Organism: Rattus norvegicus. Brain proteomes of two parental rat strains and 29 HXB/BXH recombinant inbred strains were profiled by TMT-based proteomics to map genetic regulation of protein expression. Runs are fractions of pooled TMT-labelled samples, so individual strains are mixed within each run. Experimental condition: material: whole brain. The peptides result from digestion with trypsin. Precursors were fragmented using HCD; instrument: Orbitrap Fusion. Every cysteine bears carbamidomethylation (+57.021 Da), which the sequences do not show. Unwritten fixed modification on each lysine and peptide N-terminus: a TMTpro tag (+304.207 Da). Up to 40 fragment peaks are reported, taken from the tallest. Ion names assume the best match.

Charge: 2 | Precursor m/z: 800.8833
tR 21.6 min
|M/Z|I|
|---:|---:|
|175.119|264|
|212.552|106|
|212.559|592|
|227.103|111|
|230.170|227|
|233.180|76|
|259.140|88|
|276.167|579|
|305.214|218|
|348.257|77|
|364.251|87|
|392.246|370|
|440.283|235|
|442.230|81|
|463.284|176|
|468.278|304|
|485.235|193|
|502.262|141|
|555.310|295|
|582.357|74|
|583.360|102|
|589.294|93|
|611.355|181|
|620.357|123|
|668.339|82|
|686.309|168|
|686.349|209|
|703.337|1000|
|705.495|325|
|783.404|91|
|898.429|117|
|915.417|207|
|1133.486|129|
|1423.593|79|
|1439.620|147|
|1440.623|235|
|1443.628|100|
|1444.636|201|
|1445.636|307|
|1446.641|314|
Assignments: y1 = 175.119; internal-PE = 227.103; y2-NH3 = 259.140; y2 = 276.167; cleaved tag = 305.214; a1 = 440.283; b1 = 468.278; y4-NH3 = 485.235; y4 = 502.262; b2 = 555.310; y5 = 589.294; b3-H2O = 668.339; y6-NH3 = 686.309; b3 = 686.349; y6 = 703.337; b4 = 783.404; b5 = 898.429; y8 = 915.417; y10 = 1133.486
Best match: YSMPDNSPETR [0.99]
Elemental formula: C61[13C]7H106N16[15N]2O24S
Calculated mass: 1599.7524 Da
Precursor mass error: -0.2 ppm
Bonds covered: 9 of 10
Measured neutral mass: 1599.752 Da
Order not shown by the fragments: P8-E9